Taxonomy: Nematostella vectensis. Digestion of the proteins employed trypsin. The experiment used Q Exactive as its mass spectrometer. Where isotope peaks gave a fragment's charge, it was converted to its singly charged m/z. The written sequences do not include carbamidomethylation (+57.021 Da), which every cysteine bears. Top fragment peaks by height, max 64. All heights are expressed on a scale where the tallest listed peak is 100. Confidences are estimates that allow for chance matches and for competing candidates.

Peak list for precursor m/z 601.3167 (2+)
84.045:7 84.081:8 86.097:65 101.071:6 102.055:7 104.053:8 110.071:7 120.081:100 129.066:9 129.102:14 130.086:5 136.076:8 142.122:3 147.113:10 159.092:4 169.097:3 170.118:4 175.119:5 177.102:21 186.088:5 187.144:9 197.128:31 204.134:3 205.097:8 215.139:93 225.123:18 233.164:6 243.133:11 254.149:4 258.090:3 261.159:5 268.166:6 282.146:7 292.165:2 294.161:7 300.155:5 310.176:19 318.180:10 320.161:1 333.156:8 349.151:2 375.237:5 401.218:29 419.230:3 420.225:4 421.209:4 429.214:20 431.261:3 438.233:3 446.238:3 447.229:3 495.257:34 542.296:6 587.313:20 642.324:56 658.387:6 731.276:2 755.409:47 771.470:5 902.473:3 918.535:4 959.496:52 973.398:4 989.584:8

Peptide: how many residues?
Length: 10 residues.

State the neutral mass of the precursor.
Taking the proton mass 1.00728 off the m/z and then multiplying by 2 gives 1200.619 Da.

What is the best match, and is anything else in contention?
  EIGFLFGQYK (99%)

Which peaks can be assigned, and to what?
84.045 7 imm E-H2O
84.081 8 imm K-NH3
86.097 65 imm L/I
101.071 6 imm Q
102.055 7 a_1
104.053 8 ?
110.071 7 ?
120.081 100 imm F
129.066 9 ?
129.102 14 y_1-H2O
130.086 5 y_1-NH3
136.076 8 imm Y
142.122 3 ?
147.113 10 y_1
159.092 4 ?
169.097 3 ?
170.118 4 ?
175.119 5 ?
177.102 21 int GF-CO
186.088 5 int GQ
187.144 9 ?
197.128 31 ?
204.134 3 ?
205.097 8 int GF
215.139 93 a_2
225.123 18 b_2-H2O
233.164 6 int FL-CO
243.133 11 b_2
254.149 4 ?
258.090 3 ?
261.159 5 int FL
268.166 6 ?
282.146 7 b_3-H2O
292.165 2 y_2-H2O
294.161 7 ?
300.155 5 b_3
310.176 19 y_2
318.180 10 int IGF
320.161 1 ?
333.156 8 int FGQ
349.151 2 int GQY
375.237 5 ?
401.218 29 ?
419.230 3 ?
420.225 4 y_3-H2O
421.209 4 y_3-NH3
429.214 20 b_4-H2O
431.261 3 ?
438.233 3 y_3
446.238 3 int LFGQ
447.229 3 ?
495.257 34 y_4
542.296 6 b_5-H2O
587.313 20 ?
642.324 56 y_5
658.387 6 ?
731.276 2 ?
755.409 47 y_6
771.470 5 ?
902.473 3 y_7
918.535 4 ?
959.496 52 y_8
973.398 4 ?
989.584 8 ?